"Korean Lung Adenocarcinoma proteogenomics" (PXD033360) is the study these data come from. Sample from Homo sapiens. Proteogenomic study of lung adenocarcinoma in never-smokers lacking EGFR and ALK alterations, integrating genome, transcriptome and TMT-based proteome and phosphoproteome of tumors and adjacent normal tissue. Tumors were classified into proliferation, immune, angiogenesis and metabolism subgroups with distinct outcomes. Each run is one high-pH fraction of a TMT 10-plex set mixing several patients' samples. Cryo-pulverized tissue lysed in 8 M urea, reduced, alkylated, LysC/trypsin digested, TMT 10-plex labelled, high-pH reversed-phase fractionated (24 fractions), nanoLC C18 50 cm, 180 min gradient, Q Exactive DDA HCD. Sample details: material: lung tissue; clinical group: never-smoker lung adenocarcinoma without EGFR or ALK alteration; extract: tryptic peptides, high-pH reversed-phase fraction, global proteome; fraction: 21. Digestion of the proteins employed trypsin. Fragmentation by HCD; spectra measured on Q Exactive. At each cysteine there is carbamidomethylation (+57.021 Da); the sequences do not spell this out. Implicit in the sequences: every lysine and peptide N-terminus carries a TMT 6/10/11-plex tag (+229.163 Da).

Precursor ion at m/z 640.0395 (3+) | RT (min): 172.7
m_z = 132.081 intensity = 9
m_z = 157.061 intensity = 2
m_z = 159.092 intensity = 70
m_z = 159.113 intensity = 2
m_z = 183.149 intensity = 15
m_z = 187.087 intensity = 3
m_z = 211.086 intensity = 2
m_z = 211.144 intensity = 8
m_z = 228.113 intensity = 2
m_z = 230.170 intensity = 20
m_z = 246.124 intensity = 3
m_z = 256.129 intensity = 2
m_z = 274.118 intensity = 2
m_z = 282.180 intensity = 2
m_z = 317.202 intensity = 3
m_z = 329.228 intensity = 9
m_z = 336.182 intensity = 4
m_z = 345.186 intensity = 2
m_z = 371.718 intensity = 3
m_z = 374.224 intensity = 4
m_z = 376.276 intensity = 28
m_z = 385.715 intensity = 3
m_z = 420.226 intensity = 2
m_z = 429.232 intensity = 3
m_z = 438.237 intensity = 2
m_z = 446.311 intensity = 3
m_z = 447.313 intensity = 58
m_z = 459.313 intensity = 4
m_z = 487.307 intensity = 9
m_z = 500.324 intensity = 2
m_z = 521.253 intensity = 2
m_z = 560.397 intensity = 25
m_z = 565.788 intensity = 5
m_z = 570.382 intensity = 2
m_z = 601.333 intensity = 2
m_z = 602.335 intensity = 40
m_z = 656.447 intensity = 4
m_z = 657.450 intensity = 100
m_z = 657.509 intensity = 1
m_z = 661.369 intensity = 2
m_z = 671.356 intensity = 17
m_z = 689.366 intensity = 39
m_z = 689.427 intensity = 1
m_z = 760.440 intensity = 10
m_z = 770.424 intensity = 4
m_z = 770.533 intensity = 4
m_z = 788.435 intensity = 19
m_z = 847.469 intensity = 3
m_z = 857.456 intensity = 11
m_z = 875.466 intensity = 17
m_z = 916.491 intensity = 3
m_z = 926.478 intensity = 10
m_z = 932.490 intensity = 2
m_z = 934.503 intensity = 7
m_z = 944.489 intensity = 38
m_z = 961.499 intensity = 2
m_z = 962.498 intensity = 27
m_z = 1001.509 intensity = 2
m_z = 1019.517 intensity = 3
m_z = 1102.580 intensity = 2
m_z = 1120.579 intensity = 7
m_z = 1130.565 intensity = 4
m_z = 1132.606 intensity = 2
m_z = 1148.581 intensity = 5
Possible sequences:
1. SGLDSVSSWLPLAK, probability 99%
PTMs: only the fixed ones
Molecular formula: C82[13C]8H146N18[15N]2O25
Precursor error: -0.5 ppm
Bond coverage: 13 of 13
From protein: Alpha- and gamma-adaptin-binding protein p34 (AAGAB, Q6PD74)
Protein positions: 90-103
Species: Homo sapiens
Residues the ladder does not order: none
Labelled peaks:
159.09,Imm-W
183.15,LP-28 internal
211.14,LP internal
230.17,tag ion
246.12,SW-28 internal
274.12,SW internal
282.18,PLA internal
317.20,b1
329.23,y4^2
374.22,b2
376.28,y1
447.31,y2
459.31,a3
487.31,b3
560.40,y3
602.34,b4
657.45,y4
661.37,a5
671.36,b5-18
689.37,b5
760.44,a6
770.42,b6-18
770.53,y5
788.44,b6
847.47,a7
857.46,b7-18
875.47,b7
934.50,a8
944.49,b8-18
962.50,b8
1120.58,a9
1130.57,b9-18
1148.58,b9